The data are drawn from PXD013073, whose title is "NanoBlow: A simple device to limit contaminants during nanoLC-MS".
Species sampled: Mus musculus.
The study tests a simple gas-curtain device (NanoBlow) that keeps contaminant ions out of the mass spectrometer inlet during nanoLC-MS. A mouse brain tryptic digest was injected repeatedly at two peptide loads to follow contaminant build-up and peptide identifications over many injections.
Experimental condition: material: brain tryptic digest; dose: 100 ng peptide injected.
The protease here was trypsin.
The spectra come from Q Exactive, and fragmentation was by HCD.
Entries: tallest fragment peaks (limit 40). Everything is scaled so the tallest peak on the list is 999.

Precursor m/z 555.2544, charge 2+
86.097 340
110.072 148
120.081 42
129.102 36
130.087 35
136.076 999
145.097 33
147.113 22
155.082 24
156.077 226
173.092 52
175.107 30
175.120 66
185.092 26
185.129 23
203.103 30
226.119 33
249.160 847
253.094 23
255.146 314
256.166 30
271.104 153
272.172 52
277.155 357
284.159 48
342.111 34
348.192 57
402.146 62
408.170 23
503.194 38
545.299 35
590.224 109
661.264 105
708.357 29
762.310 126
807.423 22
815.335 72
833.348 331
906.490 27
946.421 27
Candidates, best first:
  YLATASTMDH (prob. 99%)
Chemical formula: C47H72N12O17S
Bonds covered: 8 of 9
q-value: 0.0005
Protein match: Myelin basic protein (Mbp, P04370)
Residues: 146-155
Observed mass: 1108.494 Da
Order not shown by the fragments: Y1-L2
Fragment annotation:
mz,ion
136.076,imm(Y)
249.160,a2
277.155,b2
86.097,imm(L/I)
833.348,y8
156.077,y1
271.104,y2
110.072,imm(H)
762.310,y7
590.224,y5
661.264,y6
815.335,y8-18
402.146,y3
348.192,b3
173.092,int. AT
503.194,y4
145.097,int. AT-28
708.357,b7
155.082,int. AT-18
253.094,y2-18
408.170,y8-18^2
185.129,int. LA